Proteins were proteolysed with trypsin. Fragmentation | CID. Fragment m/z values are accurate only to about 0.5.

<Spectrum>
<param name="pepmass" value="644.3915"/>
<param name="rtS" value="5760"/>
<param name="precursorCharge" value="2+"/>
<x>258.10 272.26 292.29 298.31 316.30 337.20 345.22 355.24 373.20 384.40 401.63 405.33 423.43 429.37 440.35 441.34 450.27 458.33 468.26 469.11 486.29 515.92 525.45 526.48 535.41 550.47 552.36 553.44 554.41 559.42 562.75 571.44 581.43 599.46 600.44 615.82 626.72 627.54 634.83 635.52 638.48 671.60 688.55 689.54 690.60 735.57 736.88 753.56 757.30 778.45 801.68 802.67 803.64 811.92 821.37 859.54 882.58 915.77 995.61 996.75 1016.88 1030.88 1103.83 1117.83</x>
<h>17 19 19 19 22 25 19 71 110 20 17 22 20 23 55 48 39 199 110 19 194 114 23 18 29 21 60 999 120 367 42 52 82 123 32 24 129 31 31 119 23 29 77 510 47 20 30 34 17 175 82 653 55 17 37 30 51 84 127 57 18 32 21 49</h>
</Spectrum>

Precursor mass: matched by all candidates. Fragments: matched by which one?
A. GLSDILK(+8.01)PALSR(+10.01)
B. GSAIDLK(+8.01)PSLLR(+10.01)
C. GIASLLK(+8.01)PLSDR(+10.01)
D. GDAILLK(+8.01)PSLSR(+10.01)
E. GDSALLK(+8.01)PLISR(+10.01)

Choice A, GLSDILK(+8.01)PALSR(+10.01). In terms of matched b and y ions, the counts are 21 for A, 4 for B, 6 for C, 5 for D and 5 for E.

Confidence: 0.99
Peak assignments: 272.26 (y2), 355.24 (b4-H2O), 373.20 (b4), 458.33 (a5), 468.26 (b5-H2O), 469.11 (b5-H2O M+1), 486.29 (b5), 515.92 (y9++), 535.41 (y5-H2O), 553.44 (y5), 554.41 (y5 M+1), 559.42 (y10++), 571.44 (a6), 581.43 (b6-H2O), 599.46 (b6), 600.44 (b6 M+1), 635.52 (parent-H2O++), 671.60 (y6-H2O), 689.54 (y6), 690.60 (y6 M+1), 735.57 (b7), 802.67 (y7), 803.64 (y7 M+1), 915.77 (y8), 1030.88 (y9), 1103.83 (b11), 1117.83 (y10)